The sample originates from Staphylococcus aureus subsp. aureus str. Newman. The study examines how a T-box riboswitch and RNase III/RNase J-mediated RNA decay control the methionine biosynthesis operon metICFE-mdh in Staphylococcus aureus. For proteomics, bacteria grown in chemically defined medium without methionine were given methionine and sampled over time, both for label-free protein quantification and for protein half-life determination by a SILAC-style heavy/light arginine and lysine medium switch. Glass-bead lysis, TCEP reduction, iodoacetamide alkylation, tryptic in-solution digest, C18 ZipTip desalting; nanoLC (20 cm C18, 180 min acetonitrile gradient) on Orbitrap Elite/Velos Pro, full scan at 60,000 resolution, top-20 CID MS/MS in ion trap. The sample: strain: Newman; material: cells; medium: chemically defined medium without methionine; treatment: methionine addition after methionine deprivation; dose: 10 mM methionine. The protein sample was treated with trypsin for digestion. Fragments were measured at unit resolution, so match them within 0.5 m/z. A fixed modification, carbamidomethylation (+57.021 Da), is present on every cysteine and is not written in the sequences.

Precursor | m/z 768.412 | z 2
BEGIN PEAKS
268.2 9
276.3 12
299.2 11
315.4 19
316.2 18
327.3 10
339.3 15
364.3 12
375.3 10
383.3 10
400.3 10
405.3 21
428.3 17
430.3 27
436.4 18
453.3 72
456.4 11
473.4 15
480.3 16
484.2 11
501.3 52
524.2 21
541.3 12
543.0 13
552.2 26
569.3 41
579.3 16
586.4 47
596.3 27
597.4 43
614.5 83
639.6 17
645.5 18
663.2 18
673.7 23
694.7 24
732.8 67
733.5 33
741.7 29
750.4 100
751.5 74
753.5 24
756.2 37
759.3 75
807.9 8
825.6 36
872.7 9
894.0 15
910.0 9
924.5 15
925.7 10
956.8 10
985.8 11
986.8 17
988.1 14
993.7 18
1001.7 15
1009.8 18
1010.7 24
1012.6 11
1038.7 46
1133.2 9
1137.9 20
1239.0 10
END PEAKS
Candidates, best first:
  APETVNVTISGPQSK[Label:13C(6)15N(2)] (confidence 99%)
Mods: a heavy SILAC label on K15; Chemical formula: C59[13C]6H110N16[15N]2O24; Theoretical neutral mass: 1534.8082 Da; Explained intensity: 23%; Source protein: Uncharacterized protein (NWMN_2063, A0A0H3KE83)
Identified fragments:
BEGIN PEAKS
268.2 9 none
276.3 12 none
299.2 11 none
315.4 19 none
316.2 18 none
327.3 10 none
339.3 15 none
364.3 12 none
375.3 10 none
383.3 10 none
400.3 10 none
405.3 21 none
428.3 17 none
430.3 27 none
436.4 18 none
453.3 72 none
456.4 11 none
473.4 15 none
480.3 16 b5-H2O
484.2 11 none
501.3 52 none
524.2 21 y5
541.3 12 none
543.0 13 none
552.2 26 none
569.3 41 y11++
579.3 16 none
586.4 47 none
596.3 27 none
597.4 43 none
614.5 83 none
639.6 17 none
645.5 18 none
663.2 18 none
673.7 23 none
694.7 24 none
732.8 67 y14++
733.5 33 none
741.7 29 none
750.4 100 none
751.5 74 none
753.5 24 none
756.2 37 none
759.3 75 prec-H2O++
807.9 8 none
825.6 36 y8
872.7 9 none
894.0 15 none
910.0 9 none
924.5 15 y9
925.7 10 none
956.8 10 none
985.8 11 none
986.8 17 none
988.1 14 none
993.7 18 none
1001.7 15 none
1009.8 18 none
1010.7 24 none
1012.6 11 b10
1038.7 46 y10
1133.2 9 none
1137.9 20 y11
1239.0 10 y12
END PEAKS